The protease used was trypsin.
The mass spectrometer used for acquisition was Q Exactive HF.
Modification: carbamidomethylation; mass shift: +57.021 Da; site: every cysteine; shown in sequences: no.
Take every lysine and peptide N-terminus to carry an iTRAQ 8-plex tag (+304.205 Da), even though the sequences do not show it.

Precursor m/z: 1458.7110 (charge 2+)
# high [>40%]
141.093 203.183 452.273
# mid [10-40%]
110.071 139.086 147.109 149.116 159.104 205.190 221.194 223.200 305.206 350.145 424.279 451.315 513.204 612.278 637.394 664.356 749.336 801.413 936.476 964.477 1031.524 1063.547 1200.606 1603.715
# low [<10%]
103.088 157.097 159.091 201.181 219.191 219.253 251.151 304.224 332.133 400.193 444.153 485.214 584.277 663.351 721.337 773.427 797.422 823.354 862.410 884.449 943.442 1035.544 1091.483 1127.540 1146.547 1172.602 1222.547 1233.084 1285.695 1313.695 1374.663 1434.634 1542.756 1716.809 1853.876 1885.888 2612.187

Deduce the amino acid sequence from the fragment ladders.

The precursor ion (m/z 1458.7110, charge 2+) has a neutral mass of 2915.407 Da.

Beginning at water plus a proton (19.018), read the y ions from the C-terminus:
y1 451.315: +432.297 = K(+304.21)
y2 637.394: +186.079 = W
y3 797.422: +160.028 = C(+57.02)
y4 884.449: +87.027 = S
y5 1031.524: +147.075 = F
y6 1146.547: +115.023 = D
y8 1374.663: +228.116 = a gap that fits D + L/I, or E + V (order open)
y 1603.715: +229.052 = a gap that fits D + N (order open)
y 1716.809: +113.094 = L/I
y 1853.876: +137.067 = H
From the final y ion to the whole peptide (MH+): 1062.54 = a gap, left open

Start at 1.007 (a proton) and follow the b series from the N-terminus:
b1 452.273: +451.266 = F with the terminal +304.21
b3 664.356: +212.083 = a gap that fits D + P (order open)
b4 801.413: +137.057 = H
b5 964.477: +163.064 = Y
b6 1063.547: +99.070 = V
b7 1200.606: +137.059 = H
b8 1313.695: +113.089 = L/I
b 1542.756: +229.061 = a gap that fits D + N (order open)
b 1885.888: +343.132 = a gap, left open

The steps fix F[gap 212.083]HYVHL[gap 229.061][gap 228.116]DFSCWK, where a mass stands for residues that they leave open. Leu and Ile weigh the same, so both are written L.

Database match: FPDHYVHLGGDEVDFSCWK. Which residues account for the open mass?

PD accounts for the 212.083 gap (calc. 212.080).
GGD accounts for the 229.061 gap (calc. 229.070).
EV accounts for the 228.116 gap (calc. 228.111).
Peptide mass: 2915.416 Da (calculated).

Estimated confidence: 99%
What each peak is:
110.07,H immonium
159.09,W immonium
251.15,internal HL
350.15,internal PDH
400.19,internal HYV
424.28,a1
451.32,y1
452.27,b1
513.20,internal PDHY
637.39,y2
664.36,b3
749.34,internal PDHYVH
797.42,y3
801.41,b4
884.45,y4
936.48,a5
943.44,b14++
964.48,b5
1031.52,y5
1035.54,a6
1063.55,b6
1146.55,y6
1172.60,a7
1200.61,b7
1233.08,y18++
1285.70,a8
1313.70,b8
1374.66,y8
1542.76,b11
1603.72,y11
1716.81,y12
1853.88,y13
1885.89,b14